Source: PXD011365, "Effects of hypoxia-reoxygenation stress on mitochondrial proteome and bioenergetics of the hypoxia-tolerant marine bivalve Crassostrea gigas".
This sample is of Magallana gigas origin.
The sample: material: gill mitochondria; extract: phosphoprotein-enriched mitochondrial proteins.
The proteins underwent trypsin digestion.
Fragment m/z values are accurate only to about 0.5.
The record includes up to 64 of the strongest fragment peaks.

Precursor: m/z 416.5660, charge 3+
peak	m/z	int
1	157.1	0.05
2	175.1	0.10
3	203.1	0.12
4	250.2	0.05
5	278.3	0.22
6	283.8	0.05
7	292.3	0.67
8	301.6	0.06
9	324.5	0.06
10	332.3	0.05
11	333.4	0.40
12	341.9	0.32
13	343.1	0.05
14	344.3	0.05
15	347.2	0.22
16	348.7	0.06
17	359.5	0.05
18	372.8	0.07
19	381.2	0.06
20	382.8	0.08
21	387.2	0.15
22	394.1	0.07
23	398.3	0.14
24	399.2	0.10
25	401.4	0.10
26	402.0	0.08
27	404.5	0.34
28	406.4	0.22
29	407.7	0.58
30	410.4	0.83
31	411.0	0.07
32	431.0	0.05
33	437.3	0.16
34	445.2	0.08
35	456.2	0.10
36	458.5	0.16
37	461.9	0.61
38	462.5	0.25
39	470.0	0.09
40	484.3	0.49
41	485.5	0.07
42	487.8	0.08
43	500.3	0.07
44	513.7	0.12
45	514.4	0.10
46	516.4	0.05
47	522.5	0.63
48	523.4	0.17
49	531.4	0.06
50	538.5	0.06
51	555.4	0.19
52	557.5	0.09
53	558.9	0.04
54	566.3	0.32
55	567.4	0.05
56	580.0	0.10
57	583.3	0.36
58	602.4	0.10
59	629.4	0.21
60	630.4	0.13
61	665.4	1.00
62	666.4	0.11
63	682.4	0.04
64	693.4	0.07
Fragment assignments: 665.4 y5, 292.3 b6^2, 484.3 b5, 333.4 y5^2, 583.3 b6, 341.9 b7^2, 566.3 y4, 406.4 b8^2, 437.3 y3, 666.4 y5 isotope, 175.1 y1, 487.8 b9^2, 382.8 y6^2, 567.4 y4 isotope, 157.1 y1-H2O, 682.4 b7
Best hit: RGGNVVVEYVR
Confidence: 99%
Close rivals: n/a
Modified residues: none | Molecular formula: C54H90N18O16 | Calculated mass: 1246.6782 Da | Precursor mass error: -1.6 ppm | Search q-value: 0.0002 | Observed mass: 1246.676 Da